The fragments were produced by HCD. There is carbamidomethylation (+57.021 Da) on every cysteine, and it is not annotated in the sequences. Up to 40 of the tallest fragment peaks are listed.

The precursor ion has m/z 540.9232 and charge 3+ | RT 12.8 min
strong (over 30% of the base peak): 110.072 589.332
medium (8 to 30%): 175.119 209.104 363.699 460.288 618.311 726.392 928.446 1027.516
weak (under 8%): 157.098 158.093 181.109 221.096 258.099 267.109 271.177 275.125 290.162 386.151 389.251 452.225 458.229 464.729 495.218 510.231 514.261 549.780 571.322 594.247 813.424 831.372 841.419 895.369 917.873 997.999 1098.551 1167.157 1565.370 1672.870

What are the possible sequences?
{"M(+15.99)THHAVSDHEATLR": "confident, 99%"}

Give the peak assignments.
y1 (175.12), y3 (389.25), y4 (460.29), y5 (589.33), y6 (726.39), y6 2+ (363.70), y7 (841.42), y8 (928.45), y8 2+ (464.73), y9 (1027.52), y9 2+ (514.26), y10 (1098.55), y10 2+ (549.78), y11 2+ (618.31), y12 3+ (458.23), b3 (386.15), b5 (594.25), b8 (895.37), y1-NH3 (158.09), y2-NH3 (271.18), y5-H2O (571.32), b8-CH4SO (831.37), a2 (221.10), internal HA-CO (181.11), internal HA (209.10), internal HE (267.11), internal HH (275.13), immonium H (110.07)